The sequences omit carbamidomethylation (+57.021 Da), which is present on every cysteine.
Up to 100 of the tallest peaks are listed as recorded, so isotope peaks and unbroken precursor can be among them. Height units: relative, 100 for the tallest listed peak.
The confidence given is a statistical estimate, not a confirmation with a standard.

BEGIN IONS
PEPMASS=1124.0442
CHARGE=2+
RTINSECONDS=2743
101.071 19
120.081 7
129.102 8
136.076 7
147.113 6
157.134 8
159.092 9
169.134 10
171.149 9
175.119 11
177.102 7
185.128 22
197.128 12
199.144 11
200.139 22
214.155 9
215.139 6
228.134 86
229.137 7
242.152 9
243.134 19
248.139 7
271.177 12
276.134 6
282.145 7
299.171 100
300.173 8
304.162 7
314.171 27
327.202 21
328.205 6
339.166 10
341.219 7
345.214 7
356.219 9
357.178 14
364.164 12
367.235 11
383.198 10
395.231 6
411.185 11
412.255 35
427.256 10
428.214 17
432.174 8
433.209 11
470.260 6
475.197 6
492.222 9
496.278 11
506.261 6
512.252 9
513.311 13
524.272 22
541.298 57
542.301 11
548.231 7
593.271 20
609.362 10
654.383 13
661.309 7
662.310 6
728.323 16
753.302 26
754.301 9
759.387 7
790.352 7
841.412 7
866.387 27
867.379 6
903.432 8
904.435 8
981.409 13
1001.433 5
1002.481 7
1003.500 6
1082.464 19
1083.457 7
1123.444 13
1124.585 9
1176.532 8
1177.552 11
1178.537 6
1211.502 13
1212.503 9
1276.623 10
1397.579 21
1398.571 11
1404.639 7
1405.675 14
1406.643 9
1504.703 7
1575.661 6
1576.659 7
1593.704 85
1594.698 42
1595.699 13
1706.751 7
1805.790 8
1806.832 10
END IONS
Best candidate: NLALEIPVWETDLCTQCGK [high]
Modified residues: only the fixed ones
Formula: C97H155N25O32S2
Neutral mass: 2246.074 Da
Residues the ladder does not order: N1-L2, P7-V8, C17-G18
Annotation:
101.07 Imm-Q
129.10 y1-H2O
147.11 y1
157.13 LA-CO internal
159.09 Imm-W
169.13 PV-CO internal
185.13 LA internal
197.13 PV internal
200.14 a2
215.14 LE-CO internal
228.13 b2
229.14 b2 13C
243.13 LE internal
271.18 a3
282.15 b3-NH3
299.17 b3
300.17 b3 13C
314.17 ALE internal
356.22 LEI internal
364.16 y3
395.23 b4-NH3
412.26 b4
427.26 LALE internal
475.20 y4-NH3
492.22 y4
512.25 PVWE internal
524.27 b5-NH3
541.30 b5
542.30 b5 13C
593.27 y5
654.38 b6
728.32 PVWETD internal
753.30 y6
754.30 y6 13C
866.39 y7
981.41 y8
1082.46 y9
1211.50 y10
1212.50 y10 13C
1397.58 y11
1398.57 y11 13C
1576.66 y13-NH3
1593.70 y13
1594.70 y13 13C
1595.70 y13 13C2

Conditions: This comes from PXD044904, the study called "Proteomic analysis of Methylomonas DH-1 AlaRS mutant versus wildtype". The specimen is from Methylomonas sp. Experimental condition: strain: DH-1; material: cells; medium: nitrate mineral salts medium with 20% methane. Enzyme used for proteolysis: trypsin. The spectra come from Q Exactive Plus, and fragmentation was by HCD.